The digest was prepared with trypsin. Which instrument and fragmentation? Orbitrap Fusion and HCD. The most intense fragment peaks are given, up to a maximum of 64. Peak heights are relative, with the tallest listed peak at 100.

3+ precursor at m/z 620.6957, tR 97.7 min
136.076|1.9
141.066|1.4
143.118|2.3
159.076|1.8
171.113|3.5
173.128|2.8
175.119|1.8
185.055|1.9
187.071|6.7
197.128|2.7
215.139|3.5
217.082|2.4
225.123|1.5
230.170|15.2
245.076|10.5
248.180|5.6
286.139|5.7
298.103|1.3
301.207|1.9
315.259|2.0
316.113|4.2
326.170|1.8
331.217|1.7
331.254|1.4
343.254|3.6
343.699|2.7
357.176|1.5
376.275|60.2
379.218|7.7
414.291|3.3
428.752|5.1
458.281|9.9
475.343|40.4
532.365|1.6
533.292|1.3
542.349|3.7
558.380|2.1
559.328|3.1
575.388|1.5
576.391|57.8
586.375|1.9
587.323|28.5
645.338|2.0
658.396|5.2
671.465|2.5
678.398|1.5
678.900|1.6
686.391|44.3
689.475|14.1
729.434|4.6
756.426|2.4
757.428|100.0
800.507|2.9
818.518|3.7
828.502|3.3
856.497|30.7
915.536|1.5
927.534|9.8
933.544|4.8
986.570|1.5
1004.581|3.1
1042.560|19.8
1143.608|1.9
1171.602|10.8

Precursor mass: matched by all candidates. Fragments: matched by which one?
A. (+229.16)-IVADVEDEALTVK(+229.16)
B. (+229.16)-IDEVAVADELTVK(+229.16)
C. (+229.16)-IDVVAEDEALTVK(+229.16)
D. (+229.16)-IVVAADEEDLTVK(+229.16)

B
Matching the b and y ions to the spectrum gives 8 for A, 16 for B, 9 for C and 8 for D.

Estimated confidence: high, 99%
Identified fragments: 143.118 [internal VA-CO]; 159.076 [internal AD-CO]; 171.113 [internal VA]; 187.071 [internal AD]; 197.128 [internal LT-H2O]; 215.139 [internal LT]; 217.082 [internal DE-CO]; 230.170 [intact tag]; 245.076 [internal DE]; 286.139 [internal VAD]; 298.103 [internal ADE-H2O]; 315.259 [a1]; 316.113 [internal ADE]; 343.254 [b1]; 357.176 [internal AVAD]; 376.275 [y1]; 458.281 [b2]; 475.343 [y2]; 558.380 [y3-H2O]; 559.328 [a3]; 576.391 [y3]; 587.323 [b3]; 658.396 [a4]; 671.465 [y4-H2O]; 686.391 [b4]; 689.475 [y4]; 729.434 [a5]; 757.428 [b5]; 800.507 [y5-H2O]; 818.518 [y5]; 828.502 [a6]; 856.497 [b6]; 915.536 [y6-H2O]; 927.534 [b7]; 933.544 [y6]; 986.570 [y7-H2O]; 1004.581 [y7]; 1042.560 [b8]; 1143.608 [a9]; 1171.602 [b9]